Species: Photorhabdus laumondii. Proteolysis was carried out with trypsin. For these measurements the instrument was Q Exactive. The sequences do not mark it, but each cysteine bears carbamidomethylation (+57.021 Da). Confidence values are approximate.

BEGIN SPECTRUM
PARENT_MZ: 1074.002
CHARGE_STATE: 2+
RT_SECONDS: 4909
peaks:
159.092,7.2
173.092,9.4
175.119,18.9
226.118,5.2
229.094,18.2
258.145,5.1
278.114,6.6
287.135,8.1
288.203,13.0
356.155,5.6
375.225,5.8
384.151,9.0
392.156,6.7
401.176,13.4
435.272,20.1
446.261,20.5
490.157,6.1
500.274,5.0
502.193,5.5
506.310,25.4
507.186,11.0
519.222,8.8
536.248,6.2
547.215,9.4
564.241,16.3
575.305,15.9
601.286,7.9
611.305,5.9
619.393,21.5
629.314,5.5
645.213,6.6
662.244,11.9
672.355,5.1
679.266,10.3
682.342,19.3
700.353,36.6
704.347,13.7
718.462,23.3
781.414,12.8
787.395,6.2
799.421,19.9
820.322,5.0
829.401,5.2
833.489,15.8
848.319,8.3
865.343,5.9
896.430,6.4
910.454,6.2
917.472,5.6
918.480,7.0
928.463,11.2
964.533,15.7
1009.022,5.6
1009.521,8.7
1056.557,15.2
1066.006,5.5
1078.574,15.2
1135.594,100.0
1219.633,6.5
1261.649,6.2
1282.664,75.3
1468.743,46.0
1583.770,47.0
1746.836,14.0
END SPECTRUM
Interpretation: TANNYDWFGNMDVLAFLR (confident)
PTMs: none | Elemental formula: C98H139N25O28S | Calculated monoisotopic mass: 2145.9942 Da | Intensity explained: 66% | Organism: Photorhabdus laumondii | Precursor neutral mass: 2145.989 Da | Residues whose order the peaks leave open: T1-A2
Fragment assignments: 159.092: immonium W, 173.092: b2+, 175.119: y1+, 229.094: internal NN, 278.114: internal NY, 287.135: b3+, 288.203: y2+, 384.151: b4-NH3+, 392.156: internal NNY, 401.176: b4+, 435.272: y3+, 506.310: y4+, 507.186: internal NNYD, 536.248: a5+, 547.215: b5-NH3+, 564.241: b5+, 619.393: y5+, 662.244: b6-NH3+, 679.266: b6+, 718.462: y6+, 833.489: y7+, 848.319: b7-NH3+, 865.343: b7+, 964.533: y8+, 1078.574: y9+, 1135.594: y10+, 1282.664: y11+, 1468.743: y12+, 1583.770: y13+, 1746.836: y14+